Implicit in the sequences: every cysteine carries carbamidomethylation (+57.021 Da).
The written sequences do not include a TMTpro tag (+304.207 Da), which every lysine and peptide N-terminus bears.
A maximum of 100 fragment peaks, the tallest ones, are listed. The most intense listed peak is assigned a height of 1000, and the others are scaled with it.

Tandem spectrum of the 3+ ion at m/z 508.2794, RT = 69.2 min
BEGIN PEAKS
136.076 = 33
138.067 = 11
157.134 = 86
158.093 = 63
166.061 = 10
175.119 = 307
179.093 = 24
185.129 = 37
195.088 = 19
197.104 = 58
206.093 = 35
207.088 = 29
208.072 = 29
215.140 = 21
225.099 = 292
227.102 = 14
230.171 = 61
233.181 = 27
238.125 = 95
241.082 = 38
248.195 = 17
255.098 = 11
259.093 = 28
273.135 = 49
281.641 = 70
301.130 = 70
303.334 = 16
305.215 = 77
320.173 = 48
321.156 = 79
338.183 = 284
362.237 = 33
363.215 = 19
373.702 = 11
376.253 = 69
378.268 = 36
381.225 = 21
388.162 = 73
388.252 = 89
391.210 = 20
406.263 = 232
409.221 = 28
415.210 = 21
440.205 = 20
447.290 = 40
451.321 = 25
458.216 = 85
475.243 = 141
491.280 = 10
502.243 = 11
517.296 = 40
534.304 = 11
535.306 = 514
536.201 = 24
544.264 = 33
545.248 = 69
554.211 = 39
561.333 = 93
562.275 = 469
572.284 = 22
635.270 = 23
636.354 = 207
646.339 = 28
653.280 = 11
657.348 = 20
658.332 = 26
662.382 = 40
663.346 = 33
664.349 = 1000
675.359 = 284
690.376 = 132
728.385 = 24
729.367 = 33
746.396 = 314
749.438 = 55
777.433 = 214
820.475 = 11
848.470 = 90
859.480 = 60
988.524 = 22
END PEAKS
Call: TEELALSHYR (99%)
Modifications: only the fixed ones | Theoretical neutral mass: 1521.8112 Da | Error: +3.4 ppm | Share of listed intensity explained: 84% | Observed mass: 1521.816 Da | Order not shown by the fragments: none
Peak annotations: 175.119 [y1], 338.183 [y2], 475.243 [y3], 238.125 [y3²⁺], 562.275 [y4], 281.641 [y4²⁺], 675.359 [y5], 746.396 [y6], 373.702 [y6²⁺], 859.480 [y7], 988.524 [y8], 406.263 [b1], 535.306 [b2], 664.349 [b3], 777.433 [b4], 848.470 [b5], 158.093 [y1-NH3], 320.173 [y2-H2O], 321.156 [y2-NH3], 458.216 [y3-NH3], 544.264 [y4-H2O], 545.248 [y4-NH3], 657.348 [y5-H2O], 658.332 [y5-NH3], 728.385 [y6-H2O], 729.367 [y6-NH3], 517.296 [b2-H2O], 646.339 [b3-H2O], 378.268 [a1], 636.354 [a3], 749.438 [a4], 820.475 [a5], 157.134 [internal-LA-CO], 185.129 [internal-LA], 197.104 [internal-SH-CO], 207.088 [internal-SH-H2O], 225.099 [internal-SH], 241.082 [internal-EE-H2O], 259.093 [internal-EE], 273.135 [internal-HY-CO], 301.130 [internal-HY], 388.162 [internal-SHY], 409.221 [internal-ALSH], 136.076 [imm. Y], 305.215 [tag ion]

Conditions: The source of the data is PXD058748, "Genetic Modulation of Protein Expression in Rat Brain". The sample was prepared from Rattus norvegicus. Conditions of this sample: material: whole brain. Proteolysis was carried out with trypsin. Fragmentation by HCD; spectra measured on Orbitrap Fusion.